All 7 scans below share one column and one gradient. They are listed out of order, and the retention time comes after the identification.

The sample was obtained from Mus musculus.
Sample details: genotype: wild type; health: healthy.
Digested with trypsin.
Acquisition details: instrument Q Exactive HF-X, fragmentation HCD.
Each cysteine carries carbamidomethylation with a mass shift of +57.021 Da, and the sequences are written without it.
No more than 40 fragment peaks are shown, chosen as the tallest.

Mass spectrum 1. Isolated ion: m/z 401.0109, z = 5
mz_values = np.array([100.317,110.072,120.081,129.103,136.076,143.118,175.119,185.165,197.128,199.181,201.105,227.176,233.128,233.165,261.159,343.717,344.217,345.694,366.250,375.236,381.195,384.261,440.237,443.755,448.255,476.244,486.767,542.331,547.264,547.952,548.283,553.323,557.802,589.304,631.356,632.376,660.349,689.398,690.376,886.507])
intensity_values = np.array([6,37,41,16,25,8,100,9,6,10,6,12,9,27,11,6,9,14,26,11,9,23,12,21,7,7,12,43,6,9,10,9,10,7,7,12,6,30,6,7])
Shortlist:
1. VPYYNIHPMPVHLHQR: near certain, 99%
Fragment assignments:
110.072 imm(H)
136.076 imm(Y)
175.119 y1
197.128 b2
345.694 y5(2+)
440.237 y3
443.755 y7(2+)
547.952 y13(3+)
548.283 y13(3+) iso1
553.323 y4
557.802 y9(2+)
690.376 y5
886.507 y7
Recorded at 59.9 min

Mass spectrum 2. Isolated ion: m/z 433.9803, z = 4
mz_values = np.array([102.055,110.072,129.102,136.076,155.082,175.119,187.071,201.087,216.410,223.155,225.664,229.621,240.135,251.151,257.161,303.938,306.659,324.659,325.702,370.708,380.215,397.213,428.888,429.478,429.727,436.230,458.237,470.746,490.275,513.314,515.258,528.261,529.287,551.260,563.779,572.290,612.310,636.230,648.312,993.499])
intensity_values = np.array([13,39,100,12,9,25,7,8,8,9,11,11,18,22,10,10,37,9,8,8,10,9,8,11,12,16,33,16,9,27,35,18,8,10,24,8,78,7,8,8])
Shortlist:
1. HLKVEADAEKPGPADR: near certain, 99%
Fragment assignments:
102.055 imm(E)
110.072 imm(H)
155.082 int. PG
175.119 y1
187.071 int. AD
201.087 int. EA
223.155 a2
229.621 y4(2+)
251.151 b2
306.659 y6(2+)
370.708 y7(2+)
397.213 b7(2+)
429.478 prec-H2O(4+)
429.727 prec-NH3(4+)
458.237 y4
470.746 y9(2+)
515.258 y5
528.261 y10(2+)
563.779 y11(2+)
612.310 y6
993.499 b9
Recorded at 31.6 min

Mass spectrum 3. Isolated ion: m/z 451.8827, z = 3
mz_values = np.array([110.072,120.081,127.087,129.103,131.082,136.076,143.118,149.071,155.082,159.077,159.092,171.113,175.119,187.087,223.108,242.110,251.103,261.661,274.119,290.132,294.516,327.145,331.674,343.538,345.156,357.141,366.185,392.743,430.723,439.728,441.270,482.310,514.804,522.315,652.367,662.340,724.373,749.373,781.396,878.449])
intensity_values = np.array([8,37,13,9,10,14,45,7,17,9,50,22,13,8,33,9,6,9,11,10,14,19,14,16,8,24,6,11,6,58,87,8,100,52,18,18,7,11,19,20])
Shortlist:
1. ASWMPGSDPLHR: near certain, 99%
Fragment assignments:
110.072 imm(H)
131.082 a2
159.077 b2
159.092 imm(W)
175.119 y1
261.661 y4(2+)
327.145 b3-H2O
345.156 b3
357.141 int. PGSD
430.723 y8-H2O(2+)
439.728 y8(2+)
522.315 y4
724.373 y6
781.396 y7
878.449 y8
Recorded at 66.3 min

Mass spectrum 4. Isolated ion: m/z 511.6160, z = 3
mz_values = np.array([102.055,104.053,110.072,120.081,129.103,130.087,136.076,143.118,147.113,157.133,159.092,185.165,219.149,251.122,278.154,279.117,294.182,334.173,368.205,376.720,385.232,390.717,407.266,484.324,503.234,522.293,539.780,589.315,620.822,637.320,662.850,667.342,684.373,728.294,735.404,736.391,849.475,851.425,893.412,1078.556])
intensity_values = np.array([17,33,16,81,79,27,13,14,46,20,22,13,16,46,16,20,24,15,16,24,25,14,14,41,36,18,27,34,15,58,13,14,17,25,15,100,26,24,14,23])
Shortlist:
1. KKSPNELVDDLFK: near certain, 99%
Fragment assignments:
102.055 imm(E)
120.081 imm(F)
129.103 b2(2+)
130.087 y1-NH3
147.113 y1
294.182 y2
334.173 b6-NH3(2+)
390.717 b7-NH3(2+)
407.266 y3
522.293 y4
637.320 y5
667.342 b6-NH3
684.373 b6
736.391 y6
849.475 y7
Recorded at 76.9 min

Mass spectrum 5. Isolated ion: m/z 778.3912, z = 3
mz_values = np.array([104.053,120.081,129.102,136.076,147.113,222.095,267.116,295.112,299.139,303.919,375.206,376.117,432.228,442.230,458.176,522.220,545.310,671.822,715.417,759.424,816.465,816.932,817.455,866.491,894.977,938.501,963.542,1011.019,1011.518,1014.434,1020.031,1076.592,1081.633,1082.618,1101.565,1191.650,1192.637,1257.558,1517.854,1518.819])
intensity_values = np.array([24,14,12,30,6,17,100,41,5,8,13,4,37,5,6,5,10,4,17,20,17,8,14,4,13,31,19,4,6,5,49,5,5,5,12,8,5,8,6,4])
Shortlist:
1. MYYSGVDPTKDIFTGLIGPMK: near certain, 99%
Fragment assignments:
104.053 imm(M)
120.081 imm(F)
129.102 y1-H2O
136.076 imm(Y)
147.113 y1
267.116 a2
295.112 b2
375.206 y3
432.228 y4
442.230 int. DPTK
458.176 b3
545.310 y5
715.417 y7
759.424 y14(2+)
816.465 y8
816.932 y15(2+)
894.977 y17(2+)
938.501 y18(2+)
963.542 y9
1011.019 y19-H2O(2+)
1011.518 y19-NH3(2+)
1014.434 b9
1020.031 y19(2+)
1101.565 y20(2+)
1191.650 y11
1257.558 b11
1517.854 y14
Recorded at 106.8 min

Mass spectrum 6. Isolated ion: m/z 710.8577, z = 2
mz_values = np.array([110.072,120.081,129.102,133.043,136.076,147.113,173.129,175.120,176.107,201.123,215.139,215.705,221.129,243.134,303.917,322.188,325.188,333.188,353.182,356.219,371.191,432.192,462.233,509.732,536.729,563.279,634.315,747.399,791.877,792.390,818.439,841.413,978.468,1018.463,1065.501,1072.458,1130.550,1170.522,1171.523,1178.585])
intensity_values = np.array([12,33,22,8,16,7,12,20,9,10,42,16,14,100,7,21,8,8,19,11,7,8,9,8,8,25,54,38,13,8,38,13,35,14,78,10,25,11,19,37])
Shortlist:
1. IEISCALATEASR: near certain, 99%
Fragment assignments:
133.043 imm(C(cam))
173.129 int. IS-CO
175.120 y1
201.123 int. IS
215.139 a2
243.134 b2
333.188 y3
356.219 b3
432.192 int. ISCA
462.233 y4
563.279 y5
634.315 y6
747.399 y7
818.439 y8
978.468 y9
1065.501 y10
1178.585 y11
Recorded at 72.4 min

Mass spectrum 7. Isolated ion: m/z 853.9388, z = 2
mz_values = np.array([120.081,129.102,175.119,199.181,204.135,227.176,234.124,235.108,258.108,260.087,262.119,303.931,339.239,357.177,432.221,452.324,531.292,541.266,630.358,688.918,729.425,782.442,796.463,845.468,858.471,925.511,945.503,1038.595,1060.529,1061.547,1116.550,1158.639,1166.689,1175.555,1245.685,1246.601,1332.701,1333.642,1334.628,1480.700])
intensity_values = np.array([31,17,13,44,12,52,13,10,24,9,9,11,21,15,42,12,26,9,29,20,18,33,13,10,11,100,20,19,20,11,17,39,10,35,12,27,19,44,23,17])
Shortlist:
1. LLFSADDSEVVVGAER: very likely, 90%
Fragment assignments:
120.081 imm(F)
175.119 y1
199.181 a2
227.176 b2
235.108 int. FS
258.108 int. GAE
357.177 int. VGAE
432.221 y4
531.292 y5
630.358 y6
729.425 y7
858.471 y8
945.503 y9
1060.529 y10
1175.555 y11
1246.601 y12
1480.700 y14
Recorded at 88.0 min